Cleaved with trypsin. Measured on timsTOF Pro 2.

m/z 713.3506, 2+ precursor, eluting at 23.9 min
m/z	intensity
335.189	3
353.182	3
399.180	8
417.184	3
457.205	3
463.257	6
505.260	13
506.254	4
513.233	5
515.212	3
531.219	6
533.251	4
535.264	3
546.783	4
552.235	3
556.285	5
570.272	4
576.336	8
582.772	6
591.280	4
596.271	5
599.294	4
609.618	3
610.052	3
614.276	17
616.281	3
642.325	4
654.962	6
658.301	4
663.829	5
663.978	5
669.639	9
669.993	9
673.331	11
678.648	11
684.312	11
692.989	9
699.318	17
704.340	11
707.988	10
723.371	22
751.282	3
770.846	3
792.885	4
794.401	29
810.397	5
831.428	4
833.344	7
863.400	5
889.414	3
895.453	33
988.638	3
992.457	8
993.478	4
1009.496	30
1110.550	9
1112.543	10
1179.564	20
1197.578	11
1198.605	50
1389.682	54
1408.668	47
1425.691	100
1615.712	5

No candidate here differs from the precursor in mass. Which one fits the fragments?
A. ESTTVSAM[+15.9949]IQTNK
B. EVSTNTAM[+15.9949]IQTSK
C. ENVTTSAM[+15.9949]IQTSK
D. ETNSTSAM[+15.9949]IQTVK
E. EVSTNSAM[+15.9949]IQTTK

B, which is EVSTNTAM[+15.9949]IQTSK. Ion matches (b and y): 0 for A, 11 for B, 5 for C, 0 for D and 6 for E.

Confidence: 0.99
Interpreted peaks:
| m/z | ion |
|---|---|
| 335.189 | y3 |
| 353.182 | y6-H2O++ |
| 399.180 | b4-H2O |
| 463.257 | y4 |
| 505.260 | y9++ |
| 513.233 | b5-H2O |
| 576.336 | y5 |
| 599.294 | y11++ |
| 614.276 | b6-H2O |
| 704.340 | precursor-H2O++ |
| 723.371 | y6 |
| 794.401 | y7 |
| 833.344 | b8-NH3 |
| 895.453 | y8 |
| 992.457 | y9-NH3 |
| 1009.496 | y9 |
| 1110.550 | y10 |
| 1179.564 | y11-H2O |
| 1197.578 | y11 |
| 1425.691 | precursor |